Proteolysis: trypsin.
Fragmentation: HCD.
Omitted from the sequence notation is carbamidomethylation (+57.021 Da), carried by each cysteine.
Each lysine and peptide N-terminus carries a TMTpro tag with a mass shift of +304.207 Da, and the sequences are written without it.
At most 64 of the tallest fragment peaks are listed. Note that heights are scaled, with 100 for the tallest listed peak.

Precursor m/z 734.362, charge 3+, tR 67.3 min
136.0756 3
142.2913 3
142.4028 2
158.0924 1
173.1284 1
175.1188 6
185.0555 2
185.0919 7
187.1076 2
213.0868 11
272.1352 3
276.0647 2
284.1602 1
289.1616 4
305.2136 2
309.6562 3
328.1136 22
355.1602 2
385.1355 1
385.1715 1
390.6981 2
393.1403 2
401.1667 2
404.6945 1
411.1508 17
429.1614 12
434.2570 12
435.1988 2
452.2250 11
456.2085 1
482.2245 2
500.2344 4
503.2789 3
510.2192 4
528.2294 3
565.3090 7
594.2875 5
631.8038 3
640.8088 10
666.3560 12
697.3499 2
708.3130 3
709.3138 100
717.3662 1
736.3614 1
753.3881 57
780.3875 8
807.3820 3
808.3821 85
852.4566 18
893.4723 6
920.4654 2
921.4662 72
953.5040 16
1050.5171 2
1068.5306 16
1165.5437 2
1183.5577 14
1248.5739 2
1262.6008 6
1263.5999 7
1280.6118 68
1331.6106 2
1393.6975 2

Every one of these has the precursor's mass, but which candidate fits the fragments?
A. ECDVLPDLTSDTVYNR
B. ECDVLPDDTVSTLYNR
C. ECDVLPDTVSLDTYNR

Candidate B.

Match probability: 99%
Peak identities:
175.1188,y1
289.1616,y2
452.2250,y3
565.3090,y4
666.3560,y5
753.3881,y6
852.4566,y7
953.5040,y8
1068.5306,y9
1183.5577,y10
1280.6118,y11
640.8088,y11²⁺
1393.6975,y12
697.3499,y12²⁺
434.2570,b1
594.2875,b2
709.3138,b3
808.3821,b4
921.4662,b5
1248.5739,b8
158.0924,y1-NH3
272.1352,y2-NH3
435.1988,y3-NH3
736.3614,y6-NH3
1050.5171,y9-H2O
1165.5437,y10-H2O
1262.6008,y11-H2O
631.8038,y11-H2O²⁺
1331.6106,b9-H2O
780.3875,a4
893.4723,a5
185.0919,int. PD-CO
187.1076,int. VS
213.0868,int. PD
276.0647,int. CD
328.1136,int. PDD
429.1614,int. PDDT
528.2294,int. PDDTV
136.0756,immonium Y
305.2136,intact tag
1263.5999,y11-H2O M+1